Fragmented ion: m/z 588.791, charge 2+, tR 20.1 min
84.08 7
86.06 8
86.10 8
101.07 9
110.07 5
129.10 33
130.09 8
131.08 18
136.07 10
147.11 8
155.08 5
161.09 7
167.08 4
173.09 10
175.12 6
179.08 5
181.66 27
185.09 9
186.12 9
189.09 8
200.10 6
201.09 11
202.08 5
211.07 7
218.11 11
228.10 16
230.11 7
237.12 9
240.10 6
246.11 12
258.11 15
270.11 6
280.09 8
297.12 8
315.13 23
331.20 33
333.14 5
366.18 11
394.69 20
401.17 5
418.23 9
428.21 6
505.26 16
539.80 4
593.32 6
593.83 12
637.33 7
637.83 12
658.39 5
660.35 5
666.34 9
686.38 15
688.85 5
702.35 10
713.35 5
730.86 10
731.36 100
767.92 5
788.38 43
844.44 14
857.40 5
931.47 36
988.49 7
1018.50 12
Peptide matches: {"[Carbamidomethyl]-TSSLPESSPSK": "80%", "other": "20%"}
Measured neutral mass: 1175.567 Da
Peaks accounted for:
* 147.11 = y1
* 331.20 = y3
* 418.23 = y4
* 505.26 = y5
* 731.36 = y7
* 366.18 = y7++
* 844.44 = y8
* 931.47 = y9
* 1018.50 = y10
* 246.11 = b2
* 333.14 = b3
* 129.10 = y1-H2O
* 130.09 = y1-NH3
* 713.35 = y7-H2O
* 228.10 = b2-H2O
* 315.13 = b3-H2O
* 428.21 = b4-H2O
* 131.08 = a1
* 218.11 = a2
* 167.08 = int SP-H2O
* 185.09 = int SP
* 401.17 = int PESS
* 84.08 = Imm-K-NH3
* 86.10 = Imm-L/I

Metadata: The sample is from Mus musculus. Sample conditions: material: keratinocytes; genotype: Cre-inducible TurboID-MAP3K1 transgenic. The peptides result from digestion with trypsin. The instrument was Orbitrap Eclipse, and the fragmentation method was HCD.